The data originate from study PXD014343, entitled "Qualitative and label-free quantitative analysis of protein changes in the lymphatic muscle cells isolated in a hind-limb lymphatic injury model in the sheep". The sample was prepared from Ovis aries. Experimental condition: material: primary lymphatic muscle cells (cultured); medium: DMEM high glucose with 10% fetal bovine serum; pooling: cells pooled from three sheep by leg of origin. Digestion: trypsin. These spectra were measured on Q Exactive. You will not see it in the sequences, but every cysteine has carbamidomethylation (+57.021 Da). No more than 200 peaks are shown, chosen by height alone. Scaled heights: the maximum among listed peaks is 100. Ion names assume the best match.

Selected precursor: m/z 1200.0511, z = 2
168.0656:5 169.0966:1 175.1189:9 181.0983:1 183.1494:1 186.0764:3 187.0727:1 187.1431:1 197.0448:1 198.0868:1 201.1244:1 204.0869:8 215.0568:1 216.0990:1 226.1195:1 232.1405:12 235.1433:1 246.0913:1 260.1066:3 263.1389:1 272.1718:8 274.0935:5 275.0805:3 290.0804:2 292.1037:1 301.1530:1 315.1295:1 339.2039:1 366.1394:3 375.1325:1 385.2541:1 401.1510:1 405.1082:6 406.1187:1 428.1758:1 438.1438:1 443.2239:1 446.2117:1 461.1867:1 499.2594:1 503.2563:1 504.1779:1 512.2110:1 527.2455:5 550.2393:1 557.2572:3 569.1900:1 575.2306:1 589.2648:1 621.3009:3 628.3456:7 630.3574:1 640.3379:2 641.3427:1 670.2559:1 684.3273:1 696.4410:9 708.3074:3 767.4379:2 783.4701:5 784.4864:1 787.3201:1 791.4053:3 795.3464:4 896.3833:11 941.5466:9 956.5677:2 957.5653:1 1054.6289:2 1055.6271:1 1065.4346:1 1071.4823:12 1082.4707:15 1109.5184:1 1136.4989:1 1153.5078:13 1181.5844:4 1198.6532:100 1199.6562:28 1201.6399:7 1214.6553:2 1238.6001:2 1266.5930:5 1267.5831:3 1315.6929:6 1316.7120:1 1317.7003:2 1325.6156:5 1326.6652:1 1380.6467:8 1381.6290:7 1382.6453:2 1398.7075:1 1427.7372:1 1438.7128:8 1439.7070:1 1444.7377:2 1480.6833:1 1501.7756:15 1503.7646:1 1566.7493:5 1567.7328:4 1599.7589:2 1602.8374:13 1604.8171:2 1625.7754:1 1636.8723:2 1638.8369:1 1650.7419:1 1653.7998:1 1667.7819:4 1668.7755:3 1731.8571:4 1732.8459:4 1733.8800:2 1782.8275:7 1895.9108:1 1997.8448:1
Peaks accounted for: y(1) (175.1189), y(2) (272.1718), y(3) (385.2541), y(6) (696.4410), y(7) (783.4701), y(9) (941.5466), y(10) (1054.6289), y(11) (1214.6553), y(12) (1315.6929), y(13) (1444.7377), y(14) (1501.7756), y(15) (1602.8374), y(16) (1731.8571), b(2) (263.1389), y(13)-NH3 (1427.7372), b(18)-NH3 (1997.8448), a(2) (235.1433), int NME (375.1325), int CNM (406.1187), int YCN (438.1438), y(10) 13C (1055.6271), y(16) 13C (1732.8459)
Sequence: VYCNMETGETCISASPLTIPR
Certainty: confident, 99%
Modifications: only the fixed ones; Chemical formula: C100H163N27O35S3; Calculated monoisotopic mass: 2398.0967 Da; Bonds covered: 14 of 20; Observed mass: 2398.088 Da